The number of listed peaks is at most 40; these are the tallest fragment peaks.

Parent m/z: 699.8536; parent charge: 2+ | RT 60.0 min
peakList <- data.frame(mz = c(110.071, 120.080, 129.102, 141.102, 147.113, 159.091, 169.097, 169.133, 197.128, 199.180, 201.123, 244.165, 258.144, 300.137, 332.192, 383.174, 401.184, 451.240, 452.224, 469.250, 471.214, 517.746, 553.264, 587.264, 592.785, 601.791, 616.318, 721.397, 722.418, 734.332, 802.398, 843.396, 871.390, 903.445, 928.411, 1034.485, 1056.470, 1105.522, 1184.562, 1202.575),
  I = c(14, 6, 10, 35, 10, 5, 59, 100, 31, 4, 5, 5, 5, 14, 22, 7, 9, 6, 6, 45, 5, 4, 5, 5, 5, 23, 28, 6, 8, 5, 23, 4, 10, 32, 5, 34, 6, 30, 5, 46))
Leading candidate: PVPAMTWFHGQK 99%
Molecular formula: C66H95N17O15S
Monoisotopic mass: 1397.6914 Da
Protein: Titin (TTN, Q8WZ42)
Protein positions: 31583-31594
Protein's organism: Homo sapiens
Precursor neutral mass: 1397.693 Da
Stretches of unproven order: P1-V2, G10-Q11
Fragment matches:
Imm-H	110.071
Imm-F	120.080
y1-H2O	129.102
internal-PA-CO	141.102
y1	147.113
Imm-W	159.091
internal-PA	169.097
a2	169.133
b2	197.128
y2-NH3	258.144
internal-PAM	300.137
y3	332.192
internal-PAMT	401.184
y4-H2O	451.240
y7(2+)	452.224
y4	469.250
internal-WFH	471.214
y8(2+)	517.746
y9(2+)	553.264
internal-PAMTW	587.264
y10-H2O(2+)	592.785
y10(2+)	601.791
y5	616.318
internal-PAMTWF	734.332
y6	802.398
y7	903.445
y8	1034.485
y9	1105.522
y10-H2O	1184.562
y10	1202.575

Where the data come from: The sample under study is from Homo sapiens. Sample details: clinical group: histologically normal; time: adult; material: heart; extract: SDS-PAGE gel protein fractionation; method: gel fractionation, LTQ Orbitrap Elite; fraction: 03. enzyme=trypsin. Spectra were acquired by HCD fragmentation.